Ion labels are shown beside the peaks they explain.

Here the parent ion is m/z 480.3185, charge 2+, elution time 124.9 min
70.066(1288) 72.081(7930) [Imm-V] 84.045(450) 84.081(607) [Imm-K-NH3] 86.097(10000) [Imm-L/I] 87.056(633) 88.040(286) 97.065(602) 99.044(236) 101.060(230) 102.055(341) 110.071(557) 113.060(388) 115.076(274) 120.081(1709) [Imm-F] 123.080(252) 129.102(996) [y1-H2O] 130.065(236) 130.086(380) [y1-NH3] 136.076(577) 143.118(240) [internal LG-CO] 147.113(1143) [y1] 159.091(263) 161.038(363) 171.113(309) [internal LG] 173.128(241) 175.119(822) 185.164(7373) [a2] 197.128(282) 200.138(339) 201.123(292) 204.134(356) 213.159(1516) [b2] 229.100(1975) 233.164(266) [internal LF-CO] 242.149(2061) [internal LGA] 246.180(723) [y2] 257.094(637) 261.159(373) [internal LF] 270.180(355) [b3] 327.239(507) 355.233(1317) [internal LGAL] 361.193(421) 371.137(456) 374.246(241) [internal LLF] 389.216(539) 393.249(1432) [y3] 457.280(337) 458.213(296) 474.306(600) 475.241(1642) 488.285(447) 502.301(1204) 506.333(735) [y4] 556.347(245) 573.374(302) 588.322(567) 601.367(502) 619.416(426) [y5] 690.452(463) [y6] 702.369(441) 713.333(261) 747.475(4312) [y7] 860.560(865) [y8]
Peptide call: VLGALLFVK (prob. 99%)
Chemical formula: C48H82N10O10
Theoretical neutral mass: 958.6215 Da
Precursor mass error: +0.9 ppm
Bonds covered: 8 of 8
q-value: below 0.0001
Protein: Trafficking protein particle complex subunit 5 (Trappc5, Q9CQA1)
Position in protein: 82-90

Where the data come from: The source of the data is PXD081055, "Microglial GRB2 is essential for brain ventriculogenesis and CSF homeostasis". The biological material was derived from Mus musculus. Digested with trypsin. The measurements used Q Exactive Plus as the mass spectrometer and HCD for fragmentation.